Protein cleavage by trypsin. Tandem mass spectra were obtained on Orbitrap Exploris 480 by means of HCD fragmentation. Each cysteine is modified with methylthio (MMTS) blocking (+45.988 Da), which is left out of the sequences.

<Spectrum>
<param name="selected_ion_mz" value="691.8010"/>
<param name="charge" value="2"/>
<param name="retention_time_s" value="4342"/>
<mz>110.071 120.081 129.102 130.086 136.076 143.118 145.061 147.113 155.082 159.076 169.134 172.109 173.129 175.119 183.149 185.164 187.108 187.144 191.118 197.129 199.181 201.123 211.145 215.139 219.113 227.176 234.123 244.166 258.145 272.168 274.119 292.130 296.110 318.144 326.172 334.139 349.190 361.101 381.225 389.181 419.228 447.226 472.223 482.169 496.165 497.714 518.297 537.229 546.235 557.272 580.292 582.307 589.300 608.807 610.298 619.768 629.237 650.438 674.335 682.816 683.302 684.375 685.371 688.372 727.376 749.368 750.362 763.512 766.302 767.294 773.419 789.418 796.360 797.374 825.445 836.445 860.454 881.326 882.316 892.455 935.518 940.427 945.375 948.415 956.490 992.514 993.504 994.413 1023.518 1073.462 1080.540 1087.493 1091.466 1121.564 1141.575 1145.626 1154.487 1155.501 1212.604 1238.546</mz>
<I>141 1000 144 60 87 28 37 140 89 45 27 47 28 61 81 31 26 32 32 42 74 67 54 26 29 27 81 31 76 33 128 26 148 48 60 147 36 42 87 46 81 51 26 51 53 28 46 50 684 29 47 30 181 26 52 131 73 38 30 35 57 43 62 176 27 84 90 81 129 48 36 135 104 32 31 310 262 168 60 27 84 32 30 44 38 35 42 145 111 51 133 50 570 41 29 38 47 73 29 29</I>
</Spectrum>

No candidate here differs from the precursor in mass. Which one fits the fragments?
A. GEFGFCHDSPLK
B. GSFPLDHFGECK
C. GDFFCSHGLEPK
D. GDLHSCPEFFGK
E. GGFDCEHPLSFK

(B)

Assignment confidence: 99%
Fragment ions:
ion	m/z
imm(F)	120.081
y9^2+	546.235
y9	1091.466
y7	881.326
y2	296.110
internal FGE	334.139
y8	994.413
y1-H2O	129.102
imm(H)	110.071
y1	147.113
y10^2+	619.768
y6	766.302
b3-H2O	274.119
internal PL-CO	183.149
y5	629.237
y1-NH3	130.086
internal PLD	326.172
internal PL	211.145
internal PLDHF	610.298
y4	482.169
y9-H2O	1073.462
y9-H2O^2+	537.229
b10	1087.493
b4	389.181
b2	145.061
b9-H2O	940.427
y10	1238.546
y8^2+	497.714
b3	292.130
Apparently also in the isolation window: CGPGYATPLEAMK, charge 2, m/z 692.31; its peaks: y3 349.190, b4 361.101, y6 688.372, y7 789.418, y8 860.454, y9 1023.518, y10 1080.540